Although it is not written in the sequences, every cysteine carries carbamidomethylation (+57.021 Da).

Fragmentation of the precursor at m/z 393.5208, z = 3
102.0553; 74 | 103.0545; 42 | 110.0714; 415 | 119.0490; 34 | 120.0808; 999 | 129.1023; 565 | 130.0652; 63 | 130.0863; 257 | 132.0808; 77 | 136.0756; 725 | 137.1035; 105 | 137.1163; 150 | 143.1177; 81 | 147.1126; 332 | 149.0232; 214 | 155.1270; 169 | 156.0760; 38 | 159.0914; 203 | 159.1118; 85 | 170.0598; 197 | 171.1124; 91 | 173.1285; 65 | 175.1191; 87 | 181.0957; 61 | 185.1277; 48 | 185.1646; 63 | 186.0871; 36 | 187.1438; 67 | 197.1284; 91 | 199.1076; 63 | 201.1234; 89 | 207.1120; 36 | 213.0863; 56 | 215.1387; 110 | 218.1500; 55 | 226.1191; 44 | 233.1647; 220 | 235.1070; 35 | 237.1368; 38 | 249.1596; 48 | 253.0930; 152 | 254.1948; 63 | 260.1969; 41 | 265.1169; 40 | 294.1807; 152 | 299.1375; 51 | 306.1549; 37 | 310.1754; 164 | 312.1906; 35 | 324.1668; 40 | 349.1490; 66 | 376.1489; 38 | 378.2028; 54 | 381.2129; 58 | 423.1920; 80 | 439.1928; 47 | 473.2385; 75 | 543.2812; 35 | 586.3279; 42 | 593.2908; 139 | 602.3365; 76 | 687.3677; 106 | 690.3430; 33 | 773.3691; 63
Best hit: FSVHDPDYAK
How sure: almost certain, 99%
Lower-ranked matches: none in contention
Precursor mass error: +0.2 ppm
Source protein: Cytochrome P450 4Z1 (CYP4Z1, Q86W10)
Location: 91-100
Protein's organism: Homo sapiens
Residues the ladder does not order: F1-S2, H4-D5, P6-D7
Interpreted peaks: imm(H) at 110.0714, imm(F) at 120.0808, y1-H2O+ at 129.1023, y1-NH3+ at 130.0863, imm(Y) at 136.0756, y1+ at 147.1126, y2-NH3+ at 201.1234, a2+ at 207.1120, DP internal at 213.0863, y2+ at 218.1500, b2+ at 235.1070, HD internal at 253.0930, SVH-H2O internal at 306.1549, SVH internal at 324.1668, PDY internal at 376.1489, y3+ at 381.2129, y7++ at 423.1920, SVHD internal at 439.1928, y5+ at 593.2908

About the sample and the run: Taxon: Homo sapiens. Sample details: material: breast tumour tissue (FFPE) spiked with super-SILAC mix. Precursor fragmentation: HCD.